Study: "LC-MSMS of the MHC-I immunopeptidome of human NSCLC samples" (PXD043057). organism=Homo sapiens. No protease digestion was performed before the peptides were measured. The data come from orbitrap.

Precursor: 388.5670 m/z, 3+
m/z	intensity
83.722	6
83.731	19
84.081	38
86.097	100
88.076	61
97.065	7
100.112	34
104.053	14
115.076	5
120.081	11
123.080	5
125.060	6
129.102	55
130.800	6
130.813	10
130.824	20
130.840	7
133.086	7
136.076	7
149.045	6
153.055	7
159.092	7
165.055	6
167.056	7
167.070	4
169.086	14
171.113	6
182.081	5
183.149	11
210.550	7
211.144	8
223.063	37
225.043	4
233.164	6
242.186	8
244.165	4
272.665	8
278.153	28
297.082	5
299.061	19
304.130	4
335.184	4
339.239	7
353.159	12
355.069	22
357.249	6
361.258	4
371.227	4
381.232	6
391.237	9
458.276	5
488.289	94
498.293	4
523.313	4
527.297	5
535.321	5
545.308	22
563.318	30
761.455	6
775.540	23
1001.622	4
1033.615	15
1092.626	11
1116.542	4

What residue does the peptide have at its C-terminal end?
M, that is, methionine.

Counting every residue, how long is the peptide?
A total of 10 residues.

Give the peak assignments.
y2 +KM (278.153), y3 +L (391.237), y4 +P (488.289), b2 +KI (242.186), b5 +FSS (563.318), b4-H2O (458.276), b5-H2O (545.308), a3 (361.258), a5 (535.321), int(PLK) (339.239), immonium K-NH3 (84.081), immonium L/I (86.097), immonium M (104.053), immonium F (120.081)

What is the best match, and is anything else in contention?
{"KIFSSLPLKM": "99%"}

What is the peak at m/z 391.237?
m/z 391.237 is labelled y3, which refers to the last 3 residues (LKM), charge 1+.